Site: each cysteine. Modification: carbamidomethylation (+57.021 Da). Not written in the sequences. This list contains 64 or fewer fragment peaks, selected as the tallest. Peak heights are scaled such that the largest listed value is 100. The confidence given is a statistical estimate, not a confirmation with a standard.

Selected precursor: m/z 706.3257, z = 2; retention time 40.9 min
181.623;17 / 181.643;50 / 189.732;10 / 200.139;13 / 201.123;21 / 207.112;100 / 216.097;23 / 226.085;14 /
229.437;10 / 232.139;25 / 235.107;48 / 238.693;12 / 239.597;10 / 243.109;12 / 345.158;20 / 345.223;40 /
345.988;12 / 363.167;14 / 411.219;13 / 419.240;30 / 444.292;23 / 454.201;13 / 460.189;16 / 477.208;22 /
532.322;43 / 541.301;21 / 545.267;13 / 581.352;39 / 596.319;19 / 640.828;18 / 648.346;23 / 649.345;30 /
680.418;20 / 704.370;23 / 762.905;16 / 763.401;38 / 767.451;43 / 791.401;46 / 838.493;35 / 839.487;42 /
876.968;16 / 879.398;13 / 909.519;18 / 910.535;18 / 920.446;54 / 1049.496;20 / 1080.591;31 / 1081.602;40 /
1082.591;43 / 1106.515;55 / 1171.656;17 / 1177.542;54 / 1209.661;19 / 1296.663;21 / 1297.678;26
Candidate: SFAGEESGDLPFR (confident)
Calculated monoisotopic mass: 1410.6416 Da | Precursor error: -3.3 ppm | Share of listed intensity explained: 34% | Cleavages seen: 8 of 12 | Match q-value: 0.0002 | Source protein: LAS seventeen-binding protein 3 (LSB3, P43603) | Location: 410-422 | Termini: one end was not made by the enzyme | Order taken from the database: S1-F2, G8-D9, P11-R13
What each peak is:
a(2) 207.11
b(2) 235.11
b(4)-H2O 345.16
b(4) 363.17
y(3) 419.24
y(4) 532.32
y(6) 704.37
y(7) 791.40
y(8) 920.45
y(9) 1049.50
y(10) 1106.52
y(11) 1177.54

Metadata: In terms of species, the sample is from Saccharomyces cerevisiae. The sample: strain: BY4741; material: isolated vacuoles; genotype: wild type; time: stationary phase. The proteins underwent trypsin digestion. Recorded with HCD fragmentation (instrument: Orbitrap Eclipse).